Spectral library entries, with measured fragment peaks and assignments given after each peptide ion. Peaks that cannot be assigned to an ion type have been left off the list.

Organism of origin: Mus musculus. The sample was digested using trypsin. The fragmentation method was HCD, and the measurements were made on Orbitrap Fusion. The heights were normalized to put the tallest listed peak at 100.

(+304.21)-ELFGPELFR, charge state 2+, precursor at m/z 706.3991
• [120.081,100.0%] [Imm-F]
• [175.120,80.7%] [y1]
• [305.162,17.8%] [y2-NH3]
• [305.216,53.4%] [tag ion]
• [340.187,18.3%] [int. PEL]
• [434.259,49.6%] [b1]
• [435.273,42.7%] [y3]
• [547.344,29.9%] [b2]
• [661.370,19.3%] [y5]
• [666.414,23.3%] [a3]
• [694.409,32.0%] [b3]
• [718.389,35.3%] [y6]
• [751.432,68.7%] [b4]
• [848.425,19.7%] [y7-NH3]
• [865.458,35.9%] [y7]
• [977.529,63.0%] [b6]
• [978.543,79.1%] [y8]
• [1090.616,18.9%] [b7]
Reliability: 99%

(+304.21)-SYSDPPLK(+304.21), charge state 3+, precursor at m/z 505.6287
• [136.076,13.3%] [Imm-Y]
• [305.216,12.4%] [tag ion]
• [331.234,31.2%] [y3^2]
• [379.760,45.3%] [y4^2]
• [392.248,24.9%] [b1]
• [451.322,82.5%] [y1]
• [537.301,5.4%] [b2-H2O]
• [555.312,12.7%] [b2]
• [564.407,38.3%] [y2]
• [624.335,12.7%] [b3-H2O]
• [642.348,11.7%] [b3]
• [661.460,51.0%] [y3]
• [739.359,7.9%] [b4-H2O]
• [757.372,100.0%] [b4]
Reliability: 99%

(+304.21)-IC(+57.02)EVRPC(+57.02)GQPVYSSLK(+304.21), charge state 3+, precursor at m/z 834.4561
• [169.134,14.5%] [int. PV-CO]
• [197.128,11.9%] [int. PV]
• [305.215,46.7%] [tag ion]
• [390.305,25.2%] [a1]
• [418.299,36.9%] [b1]
• [443.171,19.2%] [int. PC(+57.02)GQ]
• [451.321,100.0%] [y1]
• [481.776,20.0%] [b5^2]
• [564.406,23.1%] [y2]
• [578.332,17.3%] [b2]
• [651.437,29.4%] [y3]
• [679.381,16.8%] [a3]
• [702.854,21.3%] [b9^2]
• [707.373,48.7%] [b3]
• [738.471,43.1%] [y4]
• [751.383,17.0%] [b10^2]
• [800.919,50.6%] [b11^2]
• [828.786,28.7%] [parent-NH3^3]
• [882.454,24.3%] [b12^2]
• [897.999,29.3%] [y13^2]
• [898.498,51.2%] [y13^2+i]
• [901.533,35.0%] [y5]
• [925.968,27.7%] [b13^2]
• [945.515,37.8%] [b5-NH3]
• [960.975,16.9%] [b14-NH3^2]
• [962.542,16.3%] [b5]
• [969.483,36.2%] [b14^2]
• [1017.515,16.5%] [b15-NH3^2]
• [1026.032,20.3%] [b15^2]
• [1042.540,31.2%] [y15^2]
• [1097.655,36.3%] [y7]
• [1404.704,23.3%] [b9]
Reliability: 99%